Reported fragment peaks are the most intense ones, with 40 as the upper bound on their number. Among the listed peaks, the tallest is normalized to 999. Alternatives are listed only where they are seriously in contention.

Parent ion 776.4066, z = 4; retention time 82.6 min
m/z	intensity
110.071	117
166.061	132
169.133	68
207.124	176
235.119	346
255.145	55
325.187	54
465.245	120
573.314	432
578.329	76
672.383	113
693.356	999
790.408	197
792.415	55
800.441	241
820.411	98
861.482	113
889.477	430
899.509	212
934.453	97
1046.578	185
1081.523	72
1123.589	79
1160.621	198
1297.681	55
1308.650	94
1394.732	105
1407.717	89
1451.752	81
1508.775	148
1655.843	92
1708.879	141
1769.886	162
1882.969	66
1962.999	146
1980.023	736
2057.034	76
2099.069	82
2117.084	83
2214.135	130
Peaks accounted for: 573.314 = y5, 672.383 = y6 +V, 800.441 = y7 +Q, 899.509 = y8 +V, 1046.578 = y9 +F, 1160.621 = y10 +N, 1297.681 = y11 +H, 1394.732 = y12 +P, 1451.752 = y13 +G, 1508.775 = y14 +G, 1655.843 = y15 +F, 1769.886 = y16 +N, 1882.969 = y17 +I, 1980.023 = y18 +P, 2117.084 = y19 +H, 2214.135 = y20 +P, 465.245 = b1 +[TMTpro]-C[Carbamidomethyl], 578.329 = b2 +L, 693.356 = b3 +D, 790.408 = b4 +P, 889.477 = b5 +V, 1123.589 = b7 +PH, 1708.879 = b13, 2057.034 = b16 +PHN, 255.145 = y2-NH3, 1962.999 = y18-NH3, 1407.717 = b23-NH3^2+, 861.482 = a5, 207.124 = internal-PH-CO, 235.119 = internal-PH, 325.187 = internal-PIN, 110.071 = immonium H
Leading candidate: [TMTpro]-C[Carbamidomethyl]LDPVPHPINFGGPHNFVQVPGFPR - 0.99
Modified residues: a TMTpro tag on the N-terminus and carbamidomethylation on C1; Calculated mass: 3101.5983 Da; Error: -0.3 ppm; Cleavages seen: 20 of 24; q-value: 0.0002; Source protein: Contactin-associated protein 1 (Cntnap1, P97846); Protein positions: 356-380; Neutral mass: 3101.597 Da; Order taken from the database: P21-R25

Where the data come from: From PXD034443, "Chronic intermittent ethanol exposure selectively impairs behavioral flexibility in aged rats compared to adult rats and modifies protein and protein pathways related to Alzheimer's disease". Species: Rattus norvegicus. Sample details: material: hippocampus; time: young adult (8 weeks old at start); tmt mix: ethanol gavage and water gavage rats; fraction: 12. Digestion: trypsin. Data were collected on Q Exactive HF.